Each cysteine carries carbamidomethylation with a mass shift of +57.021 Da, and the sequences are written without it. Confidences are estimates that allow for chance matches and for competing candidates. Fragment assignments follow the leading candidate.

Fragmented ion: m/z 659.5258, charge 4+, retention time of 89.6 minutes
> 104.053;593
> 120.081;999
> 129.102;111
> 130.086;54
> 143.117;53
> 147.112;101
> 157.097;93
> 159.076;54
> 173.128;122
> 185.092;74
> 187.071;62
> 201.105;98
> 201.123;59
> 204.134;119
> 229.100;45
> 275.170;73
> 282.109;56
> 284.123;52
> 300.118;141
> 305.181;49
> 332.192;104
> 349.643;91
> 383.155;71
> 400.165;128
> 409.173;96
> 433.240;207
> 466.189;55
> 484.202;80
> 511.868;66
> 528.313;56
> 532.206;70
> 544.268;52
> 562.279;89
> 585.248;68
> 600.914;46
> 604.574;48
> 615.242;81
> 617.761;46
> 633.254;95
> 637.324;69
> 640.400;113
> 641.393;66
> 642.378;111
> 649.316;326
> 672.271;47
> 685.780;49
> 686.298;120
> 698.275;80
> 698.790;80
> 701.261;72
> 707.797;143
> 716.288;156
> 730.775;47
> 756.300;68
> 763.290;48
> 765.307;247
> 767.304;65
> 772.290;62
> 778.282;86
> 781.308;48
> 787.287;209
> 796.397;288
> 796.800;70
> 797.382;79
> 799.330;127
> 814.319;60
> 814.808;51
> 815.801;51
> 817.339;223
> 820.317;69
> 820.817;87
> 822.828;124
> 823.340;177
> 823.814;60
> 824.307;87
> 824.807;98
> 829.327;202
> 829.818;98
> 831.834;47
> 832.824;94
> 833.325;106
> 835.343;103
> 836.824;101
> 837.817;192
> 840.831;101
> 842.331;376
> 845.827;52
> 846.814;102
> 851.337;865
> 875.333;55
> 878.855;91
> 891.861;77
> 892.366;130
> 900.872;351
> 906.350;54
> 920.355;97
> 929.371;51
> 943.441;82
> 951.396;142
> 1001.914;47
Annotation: none made
Putative peptide: no reliable match

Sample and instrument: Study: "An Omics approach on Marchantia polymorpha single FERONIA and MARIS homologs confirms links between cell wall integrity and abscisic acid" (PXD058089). The sample derives from Marchantia polymorpha. Recorded for this sample: run type: fraction series; material: thallus with rhizoids; pooled conditions: Tak-1, Tak-2, Mpfer-1, Mpmri-1; extract: strong cation exchange fractionation; fraction: SCX fraction 5. For digestion, trypsin was used. Acquisition details: instrument Q Exactive Plus, fragmentation HCD.